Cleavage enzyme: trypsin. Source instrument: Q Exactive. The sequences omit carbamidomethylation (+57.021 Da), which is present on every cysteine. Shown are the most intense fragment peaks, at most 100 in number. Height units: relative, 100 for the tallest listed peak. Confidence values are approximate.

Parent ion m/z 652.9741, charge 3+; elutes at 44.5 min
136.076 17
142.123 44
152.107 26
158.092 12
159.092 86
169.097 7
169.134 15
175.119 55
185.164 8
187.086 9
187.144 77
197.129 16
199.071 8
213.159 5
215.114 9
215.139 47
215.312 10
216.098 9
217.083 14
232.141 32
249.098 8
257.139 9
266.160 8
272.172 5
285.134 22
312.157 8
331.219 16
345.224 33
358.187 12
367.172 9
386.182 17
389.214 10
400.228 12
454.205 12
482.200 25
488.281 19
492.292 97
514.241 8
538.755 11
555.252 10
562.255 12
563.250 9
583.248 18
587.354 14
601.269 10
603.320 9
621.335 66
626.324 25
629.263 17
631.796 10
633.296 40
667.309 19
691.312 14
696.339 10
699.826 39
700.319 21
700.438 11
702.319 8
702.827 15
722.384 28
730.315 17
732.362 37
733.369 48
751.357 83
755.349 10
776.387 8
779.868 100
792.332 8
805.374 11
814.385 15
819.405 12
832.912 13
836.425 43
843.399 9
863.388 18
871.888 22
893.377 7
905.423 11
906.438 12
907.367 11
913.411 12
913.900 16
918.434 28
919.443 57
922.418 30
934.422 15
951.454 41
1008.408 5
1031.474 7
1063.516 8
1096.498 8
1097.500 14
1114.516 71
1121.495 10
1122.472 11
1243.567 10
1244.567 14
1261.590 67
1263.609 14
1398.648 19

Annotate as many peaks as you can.
175.119 is y1+ +R; 232.141 is y2+ +G; 345.224 is y3+ +L; 492.292 is y4+ +F; 621.335 is y5+ +E; 722.384 is y6+ +T; 836.425 is y7+ +N; 951.454 is y8+ +D; 1114.516 is y9+ +Y; 1261.590 is y10+ +F; 1398.648 is y11+ +H; 699.826 is y11++; 814.385 is y13++ +TQ; 871.888 is y14++ +D; 922.418 is y15++ +T; 215.139 is b2+ +LT; 696.339 is b6+; 843.399 is b7+ +F; 1121.495 is b9+ +YD; 863.388 is b14++; 158.092 is y1-NH3+; 215.114 is y2-NH3+; 603.320 is y5-H2O+; 819.405 is y7-NH3+; 934.422 is y8-NH3+; 1096.498 is y9-H2O+; 1097.500 is y9-NH3+; 1243.567 is y10-H2O+; 1244.567 is y10-NH3+; 691.312 is y11-NH3++; 755.349 is y12-NH3++; 805.374 is y13-H2O++; 913.411 is y15-H2O++; 913.900 is y15-NH3++; 197.129 is b2-H2O+; 312.157 is b3-H2O+; 187.144 is a2+; 199.071 is int TD-H2O; 216.098 is int NT; 217.083 is int TD; 257.139 is int HF-CO; 285.134 is int HF; 367.172 is int TQH; 482.200 is int DTQH; 514.241 is int TQHF; 136.076 is immonium Y

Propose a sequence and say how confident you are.
LTDTQHFYDNTEFLGR, probability 99%

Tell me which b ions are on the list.
b2, b6, b7, b9 and b14.

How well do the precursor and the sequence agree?
The computed m/z is 652.9744; the error is therefore -0.5 ppm.

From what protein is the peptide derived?
SnoaL-like polyketide cyclase (FRAAL4775, Q0RGH1), residues 170 to 185.